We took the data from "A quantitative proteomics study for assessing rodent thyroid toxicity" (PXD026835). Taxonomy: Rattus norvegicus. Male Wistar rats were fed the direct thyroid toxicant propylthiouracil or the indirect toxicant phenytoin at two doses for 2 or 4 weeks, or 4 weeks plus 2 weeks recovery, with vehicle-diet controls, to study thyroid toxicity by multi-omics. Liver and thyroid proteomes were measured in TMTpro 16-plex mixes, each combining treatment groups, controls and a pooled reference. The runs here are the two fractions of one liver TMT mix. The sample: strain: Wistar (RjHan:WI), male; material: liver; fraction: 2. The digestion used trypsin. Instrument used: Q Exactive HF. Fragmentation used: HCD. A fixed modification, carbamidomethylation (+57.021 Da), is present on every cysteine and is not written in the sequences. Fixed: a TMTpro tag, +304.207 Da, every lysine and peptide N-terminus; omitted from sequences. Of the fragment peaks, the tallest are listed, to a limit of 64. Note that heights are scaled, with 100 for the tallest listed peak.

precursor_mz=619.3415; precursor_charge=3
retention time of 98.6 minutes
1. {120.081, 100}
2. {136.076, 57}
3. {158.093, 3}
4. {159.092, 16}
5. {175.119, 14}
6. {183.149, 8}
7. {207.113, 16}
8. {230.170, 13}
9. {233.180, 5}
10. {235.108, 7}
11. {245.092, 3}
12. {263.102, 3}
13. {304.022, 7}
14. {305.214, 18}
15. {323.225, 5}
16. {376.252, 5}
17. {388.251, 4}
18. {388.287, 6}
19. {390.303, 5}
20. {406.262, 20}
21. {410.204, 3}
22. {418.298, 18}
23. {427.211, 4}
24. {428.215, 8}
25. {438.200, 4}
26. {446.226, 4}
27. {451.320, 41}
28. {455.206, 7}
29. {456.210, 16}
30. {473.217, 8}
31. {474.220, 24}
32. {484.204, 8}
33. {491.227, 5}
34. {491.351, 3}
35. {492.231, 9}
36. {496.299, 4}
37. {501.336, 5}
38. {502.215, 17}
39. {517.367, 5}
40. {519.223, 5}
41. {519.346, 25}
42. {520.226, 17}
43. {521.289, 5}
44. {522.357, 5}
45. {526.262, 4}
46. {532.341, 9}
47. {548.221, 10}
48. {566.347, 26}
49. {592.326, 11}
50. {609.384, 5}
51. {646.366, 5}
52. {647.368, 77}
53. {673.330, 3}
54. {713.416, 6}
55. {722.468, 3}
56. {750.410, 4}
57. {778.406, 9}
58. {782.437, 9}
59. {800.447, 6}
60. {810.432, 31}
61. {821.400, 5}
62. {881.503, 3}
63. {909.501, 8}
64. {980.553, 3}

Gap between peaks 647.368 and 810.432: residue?
The residue mass of tyrosine (Y) is 163.063, which matches the gap of 163.064.

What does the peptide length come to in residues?
The peptide has 10 residues.

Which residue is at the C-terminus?
K (lysine).

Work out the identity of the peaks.
451.320 (y1 +K), 566.347 (y2 +D), 713.416 (y3 +F), 800.447 (y4 +S), 418.298 (b1 +L), 532.341 (b2 +N), 647.368 (b3 +D), 810.432 (b4 +Y), 909.501 (b5 +V), 782.437 (y4-H2O), 390.303 (a1), 881.503 (a5), 207.113 (internal FS-CO), 235.108 (internal FS), 263.102 (internal FD), 410.204 (internal YVF), 120.081 (immonium F), 136.076 (immonium Y), 305.214 (tag ion)

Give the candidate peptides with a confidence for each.
LNDYVFSFDK
Confidence: 0.99

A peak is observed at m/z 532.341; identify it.
Identity of m/z 532.341: b2 - the first 2 residues (LN), charge 1+.

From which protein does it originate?
Arginine--tRNA ligase, cytoplasmic (Rars1, P40329), residues 513 to 522.